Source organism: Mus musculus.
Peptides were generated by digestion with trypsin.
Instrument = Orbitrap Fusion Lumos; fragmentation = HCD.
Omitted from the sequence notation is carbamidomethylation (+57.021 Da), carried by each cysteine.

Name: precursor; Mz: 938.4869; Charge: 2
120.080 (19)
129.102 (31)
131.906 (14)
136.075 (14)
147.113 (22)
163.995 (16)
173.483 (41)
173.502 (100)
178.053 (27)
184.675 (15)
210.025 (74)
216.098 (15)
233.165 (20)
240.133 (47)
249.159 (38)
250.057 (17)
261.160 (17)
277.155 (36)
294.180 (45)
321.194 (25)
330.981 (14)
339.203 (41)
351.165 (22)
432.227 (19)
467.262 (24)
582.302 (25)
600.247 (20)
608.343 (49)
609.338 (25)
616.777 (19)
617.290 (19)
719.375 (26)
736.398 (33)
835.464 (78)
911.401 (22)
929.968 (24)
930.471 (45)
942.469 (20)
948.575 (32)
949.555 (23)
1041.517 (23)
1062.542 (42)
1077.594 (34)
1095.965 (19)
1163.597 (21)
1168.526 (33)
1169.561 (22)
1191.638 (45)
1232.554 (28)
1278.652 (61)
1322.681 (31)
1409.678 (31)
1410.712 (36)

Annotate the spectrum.
147.11 → y1 +K
294.18 → y2 +F
608.34 → y5 +SNL
736.40 → y6 +Q
835.46 → y7 +V
1077.59 → y9 +EI
1191.64 → y10 +N
1322.68 → y11 +M
240.13 → b2 +[Gln->pyro-Glu]-QK
339.20 → b3 +V
467.26 → b4 +Q
1041.52 → b9
129.10 → y1-H2O
277.16 → y2-NH3
719.38 → y6-NH3
321.19 → b3-H2O
911.40 → b8-NH3
929.97 → p-NH3++
120.08 → Imm-F
930.47 → p-NH3++ isotope

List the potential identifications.
[Gln->pyro-Glu]-QKVQSMNEIVQSNLFK 99%